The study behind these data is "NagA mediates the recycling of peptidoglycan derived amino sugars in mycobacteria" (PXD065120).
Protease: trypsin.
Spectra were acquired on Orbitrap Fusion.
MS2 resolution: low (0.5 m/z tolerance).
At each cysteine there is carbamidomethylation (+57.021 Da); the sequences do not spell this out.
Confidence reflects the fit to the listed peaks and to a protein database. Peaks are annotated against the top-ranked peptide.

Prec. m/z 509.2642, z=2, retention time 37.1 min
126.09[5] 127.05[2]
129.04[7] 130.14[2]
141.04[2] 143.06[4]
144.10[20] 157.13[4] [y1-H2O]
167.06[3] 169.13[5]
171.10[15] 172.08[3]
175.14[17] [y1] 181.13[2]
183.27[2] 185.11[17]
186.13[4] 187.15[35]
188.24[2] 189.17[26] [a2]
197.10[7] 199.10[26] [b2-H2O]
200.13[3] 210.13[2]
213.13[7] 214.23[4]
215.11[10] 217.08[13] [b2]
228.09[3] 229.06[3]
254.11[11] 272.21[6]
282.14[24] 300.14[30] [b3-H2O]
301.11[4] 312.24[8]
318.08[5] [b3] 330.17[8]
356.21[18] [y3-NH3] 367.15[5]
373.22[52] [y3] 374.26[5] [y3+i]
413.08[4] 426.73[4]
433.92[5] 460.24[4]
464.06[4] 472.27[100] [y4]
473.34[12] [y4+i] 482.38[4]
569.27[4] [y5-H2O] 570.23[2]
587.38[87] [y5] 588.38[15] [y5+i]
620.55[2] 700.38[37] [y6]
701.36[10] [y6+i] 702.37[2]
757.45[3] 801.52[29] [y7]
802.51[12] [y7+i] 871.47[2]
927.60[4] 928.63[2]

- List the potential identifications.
  - DTTLDVPTR	0.99

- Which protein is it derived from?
  Sulfurtransferase (MSMEG_1809, A0QTE3), residues 135 to 143.

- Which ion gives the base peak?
  At m/z 472.27 the ion is y4, which denotes the last 4 residues (VPTR), charge 1+.

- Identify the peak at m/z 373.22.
  m/z 373.22 = y3; the last 3 residues (PTR), charge 1+.

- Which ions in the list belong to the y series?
  y1, y3, y4, y5, y6 and y7.